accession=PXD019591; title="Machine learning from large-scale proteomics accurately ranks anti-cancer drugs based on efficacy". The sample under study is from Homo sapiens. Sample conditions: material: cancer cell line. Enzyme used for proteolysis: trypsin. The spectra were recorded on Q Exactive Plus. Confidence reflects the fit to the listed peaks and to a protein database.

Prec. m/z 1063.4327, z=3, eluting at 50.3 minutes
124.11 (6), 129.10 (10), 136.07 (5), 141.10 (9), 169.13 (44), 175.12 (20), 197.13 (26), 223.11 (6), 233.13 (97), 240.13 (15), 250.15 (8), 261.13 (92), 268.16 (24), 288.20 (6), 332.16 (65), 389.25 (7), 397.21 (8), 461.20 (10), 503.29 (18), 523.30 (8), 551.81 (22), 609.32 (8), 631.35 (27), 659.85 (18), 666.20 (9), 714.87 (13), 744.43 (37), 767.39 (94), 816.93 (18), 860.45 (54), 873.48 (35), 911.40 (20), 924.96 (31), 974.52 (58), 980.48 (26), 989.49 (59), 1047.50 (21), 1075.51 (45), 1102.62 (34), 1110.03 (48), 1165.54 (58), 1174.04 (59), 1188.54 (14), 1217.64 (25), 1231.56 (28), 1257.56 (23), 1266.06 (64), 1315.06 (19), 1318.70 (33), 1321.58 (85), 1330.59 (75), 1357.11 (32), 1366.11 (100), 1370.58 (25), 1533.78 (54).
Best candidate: M[Oxidation]LAES[Phospho]DES[Phospho]GDEESVSQTDKTELQNTLR (confident)
Modifications: oxidation on M1, phosphorylation on S5 and phosphorylation on S8
Elemental formula: C120H200N34O61P2S
Monoisotopic mass: 3187.2789 Da
Precursor error: -0.8 ppm
Bond coverage: 20 of 26
Protein's organism: Homo sapiens
Fragment annotation: 233.13: a2+, 767.39: y13++, 261.13: b2+, 332.16: b3+, 989.49: y17++, 974.52: y8+, 1533.78: y13+, 860.45: y15++, 1110.03: y20-H3PO4++, 1075.51: y19++, 744.43: y6+, 873.48: y7+, 1102.62: y9+, 1318.70: y11+, 924.96: y16++, 631.35: y5+, 980.48: y17-H2O++, 197.13: b2-CH4SO+, 1217.64: y10+, 268.16: b3-CH4SO+, 551.81: y9++, 175.12: y1+, 816.93: y14++, 503.29: y4+, 659.85: y11++, 714.87: y12-H2O++, 461.20: b4+, 609.32: y10++, 397.21: b4-CH4SO+, 389.25: y3+, 288.20: y2+